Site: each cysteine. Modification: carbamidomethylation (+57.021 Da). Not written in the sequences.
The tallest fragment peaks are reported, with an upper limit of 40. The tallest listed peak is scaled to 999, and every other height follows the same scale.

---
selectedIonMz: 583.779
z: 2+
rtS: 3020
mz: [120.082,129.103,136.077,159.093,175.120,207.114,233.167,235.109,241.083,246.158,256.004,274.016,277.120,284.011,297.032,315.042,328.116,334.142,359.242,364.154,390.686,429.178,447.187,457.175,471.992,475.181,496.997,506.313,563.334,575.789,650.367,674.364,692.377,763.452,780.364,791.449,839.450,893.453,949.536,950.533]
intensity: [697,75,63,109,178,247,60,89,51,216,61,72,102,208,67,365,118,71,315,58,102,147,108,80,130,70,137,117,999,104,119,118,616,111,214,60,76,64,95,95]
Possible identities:
1) [Gln->pyro-Glu]-QESFEGFIAR, probability 0.99
Mods: cyclisation to pyroglutamate on the N-terminus
Molecular formula: C53H75N13O17
Cleavages seen: 8 of 9
Protein: Centrosomal protein of 78 kDa (CEP78, Q5JTW2)
Taxon: Homo sapiens
Precursor neutral mass: 1165.543 Da
Residues the ladder does not order: Q1-E2
Identified fragments: 120.082 -> F immonium, 175.120 -> y1, 207.114 -> SF-CO internal, 235.109 -> SF internal, 241.083 -> b2, 246.158 -> y2, 277.120 -> FE internal, 328.116 -> b3, 334.142 -> FEG internal, 359.242 -> y3, 364.154 -> ESF internal, 447.187 -> a4, 457.175 -> b4-H2O, 475.181 -> b4, 506.313 -> y4, 563.334 -> y5, 674.364 -> y6-H2O, 692.377 -> y6, 839.450 -> y7

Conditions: The sample is from Homo sapiens. Peptides were generated by digestion with trypsin. Fragmentation by HCD.